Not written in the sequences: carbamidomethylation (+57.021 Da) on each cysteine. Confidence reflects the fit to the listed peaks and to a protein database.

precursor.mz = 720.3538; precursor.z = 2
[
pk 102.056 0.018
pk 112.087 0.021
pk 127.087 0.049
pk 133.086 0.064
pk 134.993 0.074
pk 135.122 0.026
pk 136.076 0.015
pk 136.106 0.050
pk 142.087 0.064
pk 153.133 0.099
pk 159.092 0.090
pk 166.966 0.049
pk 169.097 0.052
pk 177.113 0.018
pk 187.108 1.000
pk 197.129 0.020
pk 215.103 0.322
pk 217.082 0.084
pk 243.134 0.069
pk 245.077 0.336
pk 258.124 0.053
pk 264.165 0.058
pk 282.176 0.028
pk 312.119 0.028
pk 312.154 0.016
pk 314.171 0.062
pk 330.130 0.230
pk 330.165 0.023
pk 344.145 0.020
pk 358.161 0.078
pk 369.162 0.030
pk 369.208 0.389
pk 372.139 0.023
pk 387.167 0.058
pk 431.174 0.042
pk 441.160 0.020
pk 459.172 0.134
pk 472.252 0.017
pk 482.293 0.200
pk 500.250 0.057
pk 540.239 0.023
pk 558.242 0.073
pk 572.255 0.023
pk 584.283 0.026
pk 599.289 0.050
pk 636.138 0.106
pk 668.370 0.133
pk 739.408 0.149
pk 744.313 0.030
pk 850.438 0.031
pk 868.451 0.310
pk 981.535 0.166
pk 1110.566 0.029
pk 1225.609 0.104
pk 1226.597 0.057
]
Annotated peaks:
102.056,imm. E
135.122,y1-H2O
136.106,y1-NH3
153.133,y1
159.092,imm. W
187.108,a2
215.103,b2
217.082,internal-SE
243.134,internal-EI
245.077,internal-DE
258.124,internal-AW
264.165,y2-H2O
282.176,y2
312.119,b3-H2O
312.154,internal-ISE-H2O
314.171,internal-IEA
330.130,b3
330.165,internal-ISE
344.145,internal-VDE
358.161,internal-DEI
369.208,y3
387.167,internal-EAW
431.174,a4
441.160,b4-H2O
459.172,b4
482.293,y4
500.250,internal-IEAW
572.255,b5
668.370,y5
739.408,y6
850.438,y7-H2O
868.451,y7
981.535,y8
1225.609,y10
Putative peptide: DVDEIEAWISEK[Label:13C(6)]
Probability correct: 0.99
PTMs: a heavy SILAC label on K12 | Molecular formula: C57[13C]6H96N14O24 | Backbone bonds with an ion: 10 of 11 | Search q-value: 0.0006 | Protein match: Spectrin alpha chain, non-erythrocytic 1 (Sptan1, P16546) | Organism: Mus musculus | Residues the ladder does not order: D1-V2

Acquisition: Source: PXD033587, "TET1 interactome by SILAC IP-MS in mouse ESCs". Taxonomy: Mus musculus. FLAG immunoprecipitation, SDS elution, SDS-PAGE with 5-7 gel slices per lane, trypsin digestion; nano reverse-phase C18 LC, LTQ-Orbitrap Velos with CID; SILAC light versus heavy (Lys6 or Lys8/Arg10) label swap. Sample conditions: material: embryonic stem cells; silac mix: Tet1 FLAG IP (light) vs empty vector IP (heavy). Proteins were digested with trypsin. The mass spectrometer used was LTQ Orbitrap Velos, with HCD as the fragmentation method.